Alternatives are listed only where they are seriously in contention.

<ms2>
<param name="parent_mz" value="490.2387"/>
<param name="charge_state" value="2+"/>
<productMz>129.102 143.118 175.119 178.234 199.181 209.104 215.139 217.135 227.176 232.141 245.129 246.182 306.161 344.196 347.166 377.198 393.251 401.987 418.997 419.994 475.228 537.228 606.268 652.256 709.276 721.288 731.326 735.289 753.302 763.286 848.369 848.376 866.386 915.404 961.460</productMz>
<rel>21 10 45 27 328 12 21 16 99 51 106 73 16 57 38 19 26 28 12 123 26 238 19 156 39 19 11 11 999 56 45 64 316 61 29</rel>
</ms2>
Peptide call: ILTDC[+57.0215]AMR, probability 99%
Calculated monoisotopic mass: 978.4627 Da | Cleavages seen: 7 of 7 | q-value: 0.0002 | Source protein: Nuclear cap-binding protein subunit 1 (LOC113503615, A0A7E5WMW3) | Organism: Trichoplusia ni | Order not shown by the fragments: none
Fragment ions: y_1 at 175.12 | y_2 at 306.16 | y_3 at 377.20 | y_4 at 537.23 | y_5 at 652.26 | y_6 at 753.30 | y_7 at 866.39 | b_2 at 227.18 | y_6-H2O at 735.29 | y_7-H2O at 848.38 | a_2 at 199.18 | internal LT at 215.14

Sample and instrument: Organisms in this study: Spodoptera frugiperda and Trichoplusia ni. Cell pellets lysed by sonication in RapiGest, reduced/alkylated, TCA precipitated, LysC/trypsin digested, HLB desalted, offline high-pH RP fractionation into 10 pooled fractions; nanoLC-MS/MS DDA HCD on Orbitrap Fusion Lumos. Experimental condition: strain: High Five; material: cells; extract: tryptic peptides, high pH reversed-phase prefractionated; method: MaxQuant Andromeda peak list, HCD FTMS. The protease used was trypsin. Processing: isotope clusters collapsed and converted to charge 1; other peaks left as measured.